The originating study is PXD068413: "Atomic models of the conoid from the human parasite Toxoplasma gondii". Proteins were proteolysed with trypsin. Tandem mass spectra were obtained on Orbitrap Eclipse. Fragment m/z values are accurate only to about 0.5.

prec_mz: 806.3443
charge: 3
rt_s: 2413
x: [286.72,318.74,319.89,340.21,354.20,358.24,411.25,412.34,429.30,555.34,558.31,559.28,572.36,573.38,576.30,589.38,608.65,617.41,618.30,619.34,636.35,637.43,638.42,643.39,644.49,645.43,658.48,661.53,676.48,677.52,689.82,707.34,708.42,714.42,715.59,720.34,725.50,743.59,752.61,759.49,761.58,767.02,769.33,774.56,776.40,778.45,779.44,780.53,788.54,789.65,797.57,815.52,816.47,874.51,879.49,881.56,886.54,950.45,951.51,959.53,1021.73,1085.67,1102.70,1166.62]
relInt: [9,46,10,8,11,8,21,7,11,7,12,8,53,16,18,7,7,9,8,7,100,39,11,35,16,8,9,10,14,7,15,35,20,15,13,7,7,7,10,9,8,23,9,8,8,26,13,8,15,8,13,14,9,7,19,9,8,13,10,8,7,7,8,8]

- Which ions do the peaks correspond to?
  318.74 (y5(2+)); 340.21 (b5-H2O); 354.20 (y6(2+)); 358.24 (b5); 411.25 (b6-H2O); 412.34 (b6-H2O 13C); 429.30 (b6); 558.31 (b7-H2O); 576.30 (b7); 617.41 (b14-H2O(2+)); 636.35 (y5); 637.43 (y5 13C); 707.34 (y6); 708.42 (y6 13C); 720.34 (b9); 725.50 (b16-H2O(2+)); 759.49 (b10-H2O); 778.45 (y7); 779.44 (y7 13C); 874.51 (b11); 879.49 (y8); 950.45 (y9); 959.53 (b22-H2O(2+)); 1085.67 (y22-H2O(2+)); 1166.62 (y11)

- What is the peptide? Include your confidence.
  GTAGAAFSGGPM[Oxidation]TESEATAAPGC[Carbamidomethyl]M[Oxidation]R (99%)

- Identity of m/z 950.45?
  The ion y9 gives the peak at m/z 950.45; it corresponds to the last 9 residues (ATAAPGCMR), charge 1+.

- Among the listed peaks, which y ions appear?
  y5, y6, y7, y8, y9 and y11.

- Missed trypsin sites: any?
  It has none.